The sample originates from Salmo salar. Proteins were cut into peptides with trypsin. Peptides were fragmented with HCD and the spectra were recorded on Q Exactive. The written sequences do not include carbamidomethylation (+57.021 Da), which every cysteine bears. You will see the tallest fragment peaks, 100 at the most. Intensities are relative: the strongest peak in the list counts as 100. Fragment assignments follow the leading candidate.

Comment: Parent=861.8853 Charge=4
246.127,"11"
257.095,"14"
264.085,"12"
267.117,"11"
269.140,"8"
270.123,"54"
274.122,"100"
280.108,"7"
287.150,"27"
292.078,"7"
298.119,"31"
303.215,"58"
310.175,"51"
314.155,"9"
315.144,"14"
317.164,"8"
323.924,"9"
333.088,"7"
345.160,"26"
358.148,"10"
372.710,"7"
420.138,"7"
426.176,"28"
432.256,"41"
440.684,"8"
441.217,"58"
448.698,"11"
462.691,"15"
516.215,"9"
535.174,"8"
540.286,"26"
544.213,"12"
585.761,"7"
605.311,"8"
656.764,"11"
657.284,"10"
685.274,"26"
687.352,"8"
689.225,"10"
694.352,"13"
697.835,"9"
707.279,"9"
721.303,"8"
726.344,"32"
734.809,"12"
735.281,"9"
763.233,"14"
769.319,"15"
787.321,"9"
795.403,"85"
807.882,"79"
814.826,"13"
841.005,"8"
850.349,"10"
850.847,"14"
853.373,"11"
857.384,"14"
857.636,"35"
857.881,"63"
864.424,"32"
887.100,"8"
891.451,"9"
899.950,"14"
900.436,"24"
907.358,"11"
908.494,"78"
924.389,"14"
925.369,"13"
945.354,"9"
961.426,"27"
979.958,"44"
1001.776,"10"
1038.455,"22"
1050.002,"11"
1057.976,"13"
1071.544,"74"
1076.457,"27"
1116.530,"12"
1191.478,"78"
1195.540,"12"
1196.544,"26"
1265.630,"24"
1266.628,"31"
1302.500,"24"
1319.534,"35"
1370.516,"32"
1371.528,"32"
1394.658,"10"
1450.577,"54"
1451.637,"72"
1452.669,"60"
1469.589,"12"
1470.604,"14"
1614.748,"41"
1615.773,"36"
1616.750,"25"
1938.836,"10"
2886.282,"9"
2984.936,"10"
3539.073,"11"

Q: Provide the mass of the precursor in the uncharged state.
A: A neutral mass of 3443.512 Da follows from (m/z − 1.00728) × 4.

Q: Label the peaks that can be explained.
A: 246.13 -> int(LC-CO) | 274.12 -> int(LC) | 287.15 -> a(2) | 298.12 -> b(2)-NH3 | 303.22 -> y(2) | 315.14 -> b(2) | 333.09 -> int(CDG) | 345.16 -> int(CAI) | 426.18 -> b(3)-NH3 | 432.26 -> y(3) | 462.69 -> b(7)-H2O 2+ | 656.76 -> b(10)-H2O 2+ | 685.27 -> b(11)-H2O 2+ | 694.35 -> y(5) | 697.84 -> y(11) 2+ | 726.34 -> y(12) 2+ | 734.81 -> b(12)-H2O 2+ | 787.32 -> b(6)-H2O | 795.40 -> y(6) | 807.88 -> y(13) 2+ | 814.83 -> b(13)-H2O 2+ | 850.35 -> b(14)-H2O 2+ | 850.85 -> b(14)-NH3 2+ | 857.38 -> parent-H2O 4+ | 857.64 -> parent-NH3 4+ | 857.88 -> parent-NH3 4+ isotope | 864.42 -> y(14) 2+ | 891.45 -> y(7)-NH3 | 899.95 -> y(15) 2+ | 908.49 -> y(7) | 924.39 -> b(7)-H2O | 925.37 -> b(7)-NH3 | 979.96 -> y(16) 2+ | 1038.46 -> b(8)-NH3 | 1071.54 -> y(8) | 1195.54 -> y(20) 2+ | 1265.63 -> y(10) | 1266.63 -> y(10) isotope | 1370.52 -> b(11)-NH3 | 1371.53 -> b(11)-NH3 isotope | 1394.66 -> y(11) | 1469.59 -> b(12)-NH3 | 1470.60 -> b(12)-NH3 isotope | 1614.75 -> y(13)

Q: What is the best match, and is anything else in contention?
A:
1. QWQCTTHLCDGVCAIYGEGHYITFDEKR - almost certain, 99%

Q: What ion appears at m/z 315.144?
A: The m/z 315.144 peak is b(2), meaning the first 2 residues (QW), charge 1+.

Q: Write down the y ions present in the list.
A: y2, y3, y5, y6, y7, y8, y10, y11, y12, y13, y14, y15, y16 and y20.

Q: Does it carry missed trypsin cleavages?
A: 1 altogether: after K27.